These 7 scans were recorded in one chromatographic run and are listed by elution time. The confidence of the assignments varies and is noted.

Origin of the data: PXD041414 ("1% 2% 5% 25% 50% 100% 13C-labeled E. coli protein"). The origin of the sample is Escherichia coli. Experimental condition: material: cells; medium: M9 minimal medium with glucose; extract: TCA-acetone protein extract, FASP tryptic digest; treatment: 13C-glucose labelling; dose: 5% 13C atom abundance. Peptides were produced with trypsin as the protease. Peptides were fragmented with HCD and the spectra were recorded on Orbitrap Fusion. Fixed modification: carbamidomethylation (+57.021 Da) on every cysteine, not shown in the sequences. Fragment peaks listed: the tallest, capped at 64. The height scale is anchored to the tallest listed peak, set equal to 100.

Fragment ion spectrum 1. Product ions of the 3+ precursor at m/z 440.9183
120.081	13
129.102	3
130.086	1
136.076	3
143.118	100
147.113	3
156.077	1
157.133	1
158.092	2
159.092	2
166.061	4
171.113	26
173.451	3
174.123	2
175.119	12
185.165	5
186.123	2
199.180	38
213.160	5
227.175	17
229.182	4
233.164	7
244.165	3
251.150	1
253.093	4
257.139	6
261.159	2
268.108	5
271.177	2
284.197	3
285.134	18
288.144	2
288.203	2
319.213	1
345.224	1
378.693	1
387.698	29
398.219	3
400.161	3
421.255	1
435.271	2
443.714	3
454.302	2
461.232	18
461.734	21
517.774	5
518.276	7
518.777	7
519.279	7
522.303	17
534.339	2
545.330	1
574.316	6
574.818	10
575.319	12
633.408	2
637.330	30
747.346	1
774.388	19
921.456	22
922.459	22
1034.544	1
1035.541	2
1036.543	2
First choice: unassigned

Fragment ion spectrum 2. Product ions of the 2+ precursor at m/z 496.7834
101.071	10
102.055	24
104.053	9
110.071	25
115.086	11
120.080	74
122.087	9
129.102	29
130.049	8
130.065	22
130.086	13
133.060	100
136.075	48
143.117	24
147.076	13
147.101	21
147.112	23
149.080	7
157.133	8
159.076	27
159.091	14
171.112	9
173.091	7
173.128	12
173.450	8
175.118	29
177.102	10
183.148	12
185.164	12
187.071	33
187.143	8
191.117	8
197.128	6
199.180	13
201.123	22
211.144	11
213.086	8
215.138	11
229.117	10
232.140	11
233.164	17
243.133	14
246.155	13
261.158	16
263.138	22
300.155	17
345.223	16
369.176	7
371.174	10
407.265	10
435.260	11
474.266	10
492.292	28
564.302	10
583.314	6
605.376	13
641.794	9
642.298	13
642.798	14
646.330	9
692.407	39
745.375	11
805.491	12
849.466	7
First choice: DALSLFVAR at M+1, secure
Peak annotations:
101.071	10	unassigned
102.055	24	unassigned
104.053	9	unassigned
110.071	25	unassigned
115.086	11	unassigned
120.080	74	imm F
122.087	9	unassigned
129.102	29	unassigned
130.049	8	unassigned
130.065	22	unassigned
130.086	13	unassigned
133.060	100	unassigned
136.075	48	unassigned
143.117	24	unassigned
147.076	13	unassigned
147.101	21	unassigned
147.112	23	unassigned
149.080	7	unassigned
157.133	8	unassigned
159.076	27	a2
159.091	14	unassigned
171.112	9	unassigned
173.091	7	unassigned
173.128	12	unassigned
173.450	8	unassigned
175.118	29	y1
177.102	10	unassigned
183.148	12	unassigned
185.164	12	unassigned
187.071	33	b2
187.143	8	unassigned
191.117	8	unassigned
197.128	6	unassigned
199.180	13	unassigned
201.123	22	unassigned
211.144	11	unassigned
213.086	8	unassigned
215.138	11	unassigned
229.117	10	unassigned
232.140	11	unassigned
233.164	17	unassigned
243.133	14	unassigned
246.155	13	y2
261.158	16	unassigned
263.138	22	unassigned
300.155	17	b3
345.223	16	y3
369.176	7	b4-H2O
371.174	10	unassigned
407.265	10	unassigned
435.260	11	unassigned
474.266	10	unassigned
492.292	28	y4
564.302	10	unassigned
583.314	6	unassigned
605.376	13	y5
641.794	9	unassigned
642.298	13	unassigned
642.798	14	unassigned
646.330	9	unassigned
692.407	39	y6
745.375	11	unassigned
805.491	12	y7
849.466	7	unassigned

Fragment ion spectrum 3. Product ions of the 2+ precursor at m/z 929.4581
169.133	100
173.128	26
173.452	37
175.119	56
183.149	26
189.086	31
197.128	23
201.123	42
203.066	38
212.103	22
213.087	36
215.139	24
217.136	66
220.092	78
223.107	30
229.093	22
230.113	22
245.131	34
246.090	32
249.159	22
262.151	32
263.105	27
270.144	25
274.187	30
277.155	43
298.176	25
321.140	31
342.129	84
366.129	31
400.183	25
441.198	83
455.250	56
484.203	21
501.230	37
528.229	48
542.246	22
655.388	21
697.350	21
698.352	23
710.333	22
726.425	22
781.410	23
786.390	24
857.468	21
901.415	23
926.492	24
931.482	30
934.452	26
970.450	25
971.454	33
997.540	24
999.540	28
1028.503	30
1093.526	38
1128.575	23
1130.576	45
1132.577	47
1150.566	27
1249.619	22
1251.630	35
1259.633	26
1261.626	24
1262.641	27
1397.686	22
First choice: VTPDEVSPVTLGDNLTSN, probable
Peak annotations:
169.133	100	unassigned
173.128	26	a2
173.452	37	unassigned
175.119	56	unassigned
183.149	26	unassigned
189.086	31	unassigned
197.128	23	unassigned
201.123	42	b2
203.066	38	y2-NH3
212.103	22	unassigned
213.087	36	unassigned
215.139	24	unassigned
217.136	66	unassigned
220.092	78	y2
223.107	30	unassigned
229.093	22	unassigned
230.113	22	unassigned
245.131	34	unassigned
246.090	32	unassigned
249.159	22	unassigned
262.151	32	unassigned
263.105	27	unassigned
270.144	25	unassigned
274.187	30	unassigned
277.155	43	unassigned
298.176	25	b3
321.140	31	y3
342.129	84	unassigned
366.129	31	unassigned
400.183	25	unassigned
441.198	83	unassigned
455.250	56	unassigned
484.203	21	unassigned
501.230	37	unassigned
528.229	48	unassigned
542.246	22	b5
655.388	21	unassigned
697.350	21	unassigned
698.352	23	unassigned
710.333	22	b7-H2O
726.425	22	unassigned
781.410	23	unassigned
786.390	24	unassigned
857.468	21	unassigned
901.415	23	unassigned
926.492	24	unassigned
931.482	30	unassigned
934.452	26	y9
970.450	25	unassigned
971.454	33	unassigned
997.540	24	unassigned
999.540	28	unassigned
1028.503	30	unassigned
1093.526	38	unassigned
1128.575	23	unassigned
1130.576	45	y11
1132.577	47	unassigned
1150.566	27	unassigned
1249.619	22	unassigned
1251.630	35	unassigned
1259.633	26	unassigned
1261.626	24	unassigned
1262.641	27	unassigned
1397.686	22	unassigned

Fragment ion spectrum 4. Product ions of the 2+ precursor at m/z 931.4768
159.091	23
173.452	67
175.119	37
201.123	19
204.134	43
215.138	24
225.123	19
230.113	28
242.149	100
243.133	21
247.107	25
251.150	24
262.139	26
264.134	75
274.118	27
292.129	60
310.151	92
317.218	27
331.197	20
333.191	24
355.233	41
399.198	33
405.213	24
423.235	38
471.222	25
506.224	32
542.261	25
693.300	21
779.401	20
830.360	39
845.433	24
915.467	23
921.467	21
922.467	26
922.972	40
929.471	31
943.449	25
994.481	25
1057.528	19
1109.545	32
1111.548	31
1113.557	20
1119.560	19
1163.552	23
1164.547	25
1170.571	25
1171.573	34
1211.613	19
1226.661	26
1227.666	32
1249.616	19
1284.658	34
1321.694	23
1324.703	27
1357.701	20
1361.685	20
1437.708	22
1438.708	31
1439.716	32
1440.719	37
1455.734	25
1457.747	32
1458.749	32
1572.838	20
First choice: QYITALNIIHYMHDK at M+2, secure
Peak annotations:
159.091	23	unassigned
173.452	67	unassigned
175.119	37	unassigned
201.123	19	unassigned
204.134	43	unassigned
215.138	24	unassigned
225.123	19	unassigned
230.113	28	unassigned
242.149	100	unassigned
243.133	21	unassigned
247.107	25	unassigned
251.150	24	unassigned
262.139	26	y2
264.134	75	a2
274.118	27	b2-H2O
292.129	60	b2
310.151	92	unassigned
317.218	27	unassigned
331.197	20	unassigned
333.191	24	unassigned
355.233	41	unassigned
399.198	33	y3
405.213	24	b3
423.235	38	unassigned
471.222	25	unassigned
506.224	32	unassigned
542.261	25	unassigned
693.300	21	y5
779.401	20	unassigned
830.360	39	y6
845.433	24	unassigned
915.467	23	unassigned
921.467	21	p-H2O++
922.467	26	unassigned
922.972	40	unassigned
929.471	31	unassigned
943.449	25	y7
994.481	25	unassigned
1057.528	19	unassigned
1109.545	32	unassigned
1111.548	31	unassigned
1113.557	20	unassigned
1119.560	19	unassigned
1163.552	23	unassigned
1164.547	25	unassigned
1170.571	25	y9
1171.573	34	y9 isotope
1211.613	19	unassigned
1226.661	26	unassigned
1227.666	32	unassigned
1249.616	19	unassigned
1284.658	34	unassigned
1321.694	23	unassigned
1324.703	27	unassigned
1357.701	20	unassigned
1361.685	20	unassigned
1437.708	22	unassigned
1438.708	31	y12-NH3
1439.716	32	y12-NH3 isotope
1440.719	37	y12-NH3 2nd isotope
1455.734	25	y12
1457.747	32	unassigned
1458.749	32	unassigned
1572.838	20	unassigned

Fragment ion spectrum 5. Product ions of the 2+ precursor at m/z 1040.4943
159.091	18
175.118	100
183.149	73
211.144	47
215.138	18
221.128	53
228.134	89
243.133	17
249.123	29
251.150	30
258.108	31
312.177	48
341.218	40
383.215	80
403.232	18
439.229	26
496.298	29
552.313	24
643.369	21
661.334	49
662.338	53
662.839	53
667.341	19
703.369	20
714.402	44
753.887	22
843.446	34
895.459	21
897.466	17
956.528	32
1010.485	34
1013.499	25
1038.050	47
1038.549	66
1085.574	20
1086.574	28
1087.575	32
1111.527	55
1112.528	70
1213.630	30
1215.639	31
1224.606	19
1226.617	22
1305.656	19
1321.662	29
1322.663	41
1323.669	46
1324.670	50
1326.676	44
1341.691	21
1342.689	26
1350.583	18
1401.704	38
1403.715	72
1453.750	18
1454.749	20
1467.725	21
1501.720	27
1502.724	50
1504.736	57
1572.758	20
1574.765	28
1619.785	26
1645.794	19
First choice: TFGEAACQQELEAFLAHR at M+2, secure
Peak annotations:
159.091	18	unassigned
175.118	100	y1
183.149	73	unassigned
211.144	47	unassigned
215.138	18	unassigned
221.128	53	a2
228.134	89	unassigned
243.133	17	unassigned
249.123	29	b2
251.150	30	unassigned
258.108	31	internal GEA
312.177	48	y2
341.218	40	unassigned
383.215	80	y3
403.232	18	internal AFLA
439.229	26	unassigned
496.298	29	y4
552.313	24	unassigned
643.369	21	y5
661.334	49	unassigned
662.338	53	y11-H2O++
662.839	53	y11-NH3++
667.341	19	unassigned
703.369	20	unassigned
714.402	44	y6
753.887	22	unassigned
843.446	34	y7
895.459	21	unassigned
897.466	17	unassigned
956.528	32	y8
1010.485	34	unassigned
1013.499	25	unassigned
1038.050	47	unassigned
1038.549	66	unassigned
1085.574	20	y9
1086.574	28	y9 isotope
1087.575	32	y9 2nd isotope
1111.527	55	unassigned
1112.528	70	unassigned
1213.630	30	y10
1215.639	31	unassigned
1224.606	19	unassigned
1226.617	22	unassigned
1305.656	19	unassigned
1321.662	29	unassigned
1322.663	41	unassigned
1323.669	46	y11-H2O
1324.670	50	y11-NH3
1326.676	44	unassigned
1341.691	21	y11
1342.689	26	y11 isotope
1350.583	18	unassigned
1401.704	38	unassigned
1403.715	72	unassigned
1453.750	18	unassigned
1454.749	20	unassigned
1467.725	21	unassigned
1501.720	27	y12
1502.724	50	y12 isotope
1504.736	57	unassigned
1572.758	20	y13
1574.765	28	unassigned
1619.785	26	unassigned
1645.794	19	unassigned

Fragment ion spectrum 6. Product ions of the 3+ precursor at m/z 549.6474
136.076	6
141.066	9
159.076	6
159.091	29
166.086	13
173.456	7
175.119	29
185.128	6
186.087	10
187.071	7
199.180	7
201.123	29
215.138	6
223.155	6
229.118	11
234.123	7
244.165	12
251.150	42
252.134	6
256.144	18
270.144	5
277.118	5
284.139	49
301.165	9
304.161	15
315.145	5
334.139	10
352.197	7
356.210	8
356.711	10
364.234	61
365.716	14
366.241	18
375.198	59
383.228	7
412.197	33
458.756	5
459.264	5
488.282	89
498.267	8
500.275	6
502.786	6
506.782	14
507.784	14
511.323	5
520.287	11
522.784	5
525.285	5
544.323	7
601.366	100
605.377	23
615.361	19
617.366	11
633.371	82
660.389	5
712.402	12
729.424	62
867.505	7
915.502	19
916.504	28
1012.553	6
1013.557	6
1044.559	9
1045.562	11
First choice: LHLPTAPWQLLAER at M+2, secure
Peak annotations:
136.076	6	unassigned
141.066	9	unassigned
159.076	6	unassigned
159.091	29	imm W
166.086	13	unassigned
173.456	7	unassigned
175.119	29	y1
185.128	6	internal LA
186.087	10	unassigned
187.071	7	unassigned
199.180	7	unassigned
201.123	29	unassigned
215.138	6	unassigned
223.155	6	a2
229.118	11	unassigned
234.123	7	unassigned
244.165	12	unassigned
251.150	42	b2
252.134	6	internal PTA-H2O
256.144	18	internal PW-CO
270.144	5	internal PTA
277.118	5	unassigned
284.139	49	internal PW
301.165	9	unassigned
304.161	15	y2
315.145	5	internal WQ
334.139	10	unassigned
352.197	7	unassigned
356.210	8	y6-H2O++
356.711	10	b7-H2O++
364.234	61	b3
365.716	14	b7++
366.241	18	unassigned
375.198	59	y3
383.228	7	internal LPTA
412.197	33	internal PWQ
458.756	5	b8++
459.264	5	unassigned
488.282	89	y4
498.267	8	y8-NH3++
500.275	6	unassigned
502.786	6	unassigned
506.782	14	y8++
507.784	14	unassigned
511.323	5	unassigned
520.287	11	unassigned
522.784	5	b9++
525.285	5	internal PWQL
544.323	7	b5-H2O
601.366	100	y5
605.377	23	a6
615.361	19	b6-H2O
617.366	11	unassigned
633.371	82	b6
660.389	5	unassigned
712.402	12	unassigned
729.424	62	y6
867.505	7	unassigned
915.502	19	y7
916.504	28	b8
1012.553	6	y8
1013.557	6	y8 isotope
1044.559	9	b9
1045.562	11	b9 isotope

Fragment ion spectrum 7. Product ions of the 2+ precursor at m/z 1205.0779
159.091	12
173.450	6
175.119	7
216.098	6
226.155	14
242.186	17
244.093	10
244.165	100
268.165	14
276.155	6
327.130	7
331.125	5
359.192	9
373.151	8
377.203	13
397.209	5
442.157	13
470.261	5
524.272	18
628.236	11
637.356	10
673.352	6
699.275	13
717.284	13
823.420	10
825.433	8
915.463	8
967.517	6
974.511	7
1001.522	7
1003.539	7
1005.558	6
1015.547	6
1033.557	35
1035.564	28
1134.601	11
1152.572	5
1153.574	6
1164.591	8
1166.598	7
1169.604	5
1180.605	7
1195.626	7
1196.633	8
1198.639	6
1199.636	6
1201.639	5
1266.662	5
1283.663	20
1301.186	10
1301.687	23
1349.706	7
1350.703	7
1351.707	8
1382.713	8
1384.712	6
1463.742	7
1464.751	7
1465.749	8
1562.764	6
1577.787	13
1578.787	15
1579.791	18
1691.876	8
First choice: ESGADWAINNSQTPLGEIFTEK at M+2, secure
Peak annotations:
159.091	12	imm W
173.450	6	unassigned
175.119	7	unassigned
216.098	6	internal SGA
226.155	14	unassigned
242.186	17	unassigned
244.093	10	internal GAD
244.165	100	unassigned
268.165	14	internal PLG
276.155	6	y2
327.130	7	b4-H2O
331.125	5	internal SGAD
359.192	9	y3-H2O
373.151	8	internal ADW
377.203	13	y3
397.209	5	internal PLGE
442.157	13	b5-H2O
470.261	5	unassigned
524.272	18	y4
628.236	11	b6-H2O
637.356	10	y5
673.352	6	unassigned
699.275	13	b7-H2O
717.284	13	b7
823.420	10	y7
825.433	8	unassigned
915.463	8	unassigned
967.517	6	unassigned
974.511	7	unassigned
1001.522	7	unassigned
1003.539	7	unassigned
1005.558	6	unassigned
1015.547	6	y9-H2O
1033.557	35	y9
1035.564	28	unassigned
1134.601	11	y10
1152.572	5	unassigned
1153.574	6	unassigned
1164.591	8	unassigned
1166.598	7	unassigned
1169.604	5	unassigned
1180.605	7	unassigned
1195.626	7	unassigned
1196.633	8	unassigned
1198.639	6	unassigned
1199.636	6	unassigned
1201.639	5	unassigned
1266.662	5	unassigned
1283.663	20	unassigned
1301.186	10	unassigned
1301.687	23	unassigned
1349.706	7	y12
1350.703	7	y12 isotope
1351.707	8	y12 2nd isotope
1382.713	8	unassigned
1384.712	6	unassigned
1463.742	7	y13
1464.751	7	y13 isotope
1465.749	8	y13 2nd isotope
1562.764	6	unassigned
1577.787	13	y14
1578.787	15	y14 isotope
1579.791	18	y14 2nd isotope
1691.876	8	unassigned